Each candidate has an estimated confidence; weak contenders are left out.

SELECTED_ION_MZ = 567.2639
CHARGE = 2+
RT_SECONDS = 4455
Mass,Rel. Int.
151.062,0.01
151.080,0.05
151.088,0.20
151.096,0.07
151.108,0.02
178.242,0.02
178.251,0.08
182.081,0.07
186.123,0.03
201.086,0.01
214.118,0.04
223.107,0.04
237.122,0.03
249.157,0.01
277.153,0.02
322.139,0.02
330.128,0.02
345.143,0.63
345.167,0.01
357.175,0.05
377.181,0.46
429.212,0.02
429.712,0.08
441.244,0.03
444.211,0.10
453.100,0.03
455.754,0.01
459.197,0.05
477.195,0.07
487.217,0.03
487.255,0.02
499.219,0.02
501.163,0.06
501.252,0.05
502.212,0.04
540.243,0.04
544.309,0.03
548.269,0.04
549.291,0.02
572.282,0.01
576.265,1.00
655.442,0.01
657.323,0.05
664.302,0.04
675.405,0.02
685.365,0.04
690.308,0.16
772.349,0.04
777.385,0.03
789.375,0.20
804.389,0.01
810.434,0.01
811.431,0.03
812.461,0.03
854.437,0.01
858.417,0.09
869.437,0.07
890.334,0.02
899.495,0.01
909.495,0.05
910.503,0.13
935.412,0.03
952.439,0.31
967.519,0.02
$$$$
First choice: AEEFVNVYY, probability 99%
Mods: none; Molecular formula: C54H72N10O17; Calculated mass: 1132.5077 Da; Matched intensity: 66%; Cleavages seen: 7 of 8; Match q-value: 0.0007; Species: Homo sapiens; Precursor neutral mass: 1132.513 Da
Assignments:
182.08	y1
186.12	internal-VN-CO
201.09	b2
214.12	internal-VN
330.13	b3
345.14	y2
377.18	internal-NVY
444.21	y3
477.20	b4
540.24	y4-H2O
548.27	a5
576.27	b5
657.32	y5
690.31	b6
772.35	b7-NH3
789.38	b7
804.39	y6
935.41	b8-NH3
952.44	b8

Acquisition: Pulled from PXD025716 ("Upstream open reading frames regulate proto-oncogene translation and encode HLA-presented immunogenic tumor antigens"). The origin of the sample is Homo sapiens. The sample: material: CD34-enriched hematopoietic progenitor cells from mobilized blood; clinical group: benign (no hematological malignancy); extract: HLA class I peptides (W6/32 immunoaffinity); method: nano-LC-MS/MS, Orbitrap Fusion Lumos, CID, positive. The workflow contained no protease digestion step. Fragmentation method: CID.